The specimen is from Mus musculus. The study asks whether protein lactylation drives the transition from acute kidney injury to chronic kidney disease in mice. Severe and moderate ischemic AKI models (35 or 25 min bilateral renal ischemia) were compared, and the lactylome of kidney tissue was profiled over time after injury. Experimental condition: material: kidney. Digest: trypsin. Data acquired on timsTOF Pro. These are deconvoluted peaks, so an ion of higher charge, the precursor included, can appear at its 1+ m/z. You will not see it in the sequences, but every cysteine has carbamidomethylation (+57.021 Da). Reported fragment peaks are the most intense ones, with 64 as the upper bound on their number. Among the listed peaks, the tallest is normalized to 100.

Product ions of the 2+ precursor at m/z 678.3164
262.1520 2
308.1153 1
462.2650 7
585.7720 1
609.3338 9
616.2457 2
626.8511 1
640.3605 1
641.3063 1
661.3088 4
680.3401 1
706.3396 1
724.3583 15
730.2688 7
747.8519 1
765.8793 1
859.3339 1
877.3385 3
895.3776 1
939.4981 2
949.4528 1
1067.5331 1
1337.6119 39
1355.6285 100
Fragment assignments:
262.1520  y2
462.2650  y4
609.3338  y5
724.3583  y6
1067.5331  y8
730.2688  b5-NH3
877.3385  b6-NH3
1355.6285  precursor
Proposed peptide: QCEK(+86.04)DFSISR, probability 0.90
Theoretical neutral mass: 1354.6187 Da; Precursor error: -0.3 ppm; Bond coverage: 5 of 9; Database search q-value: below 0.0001; Precursor neutral mass: 1354.618 Da; Residues the ladder does not order: Q1-C2, E3-K4, S7-I8, S9-R10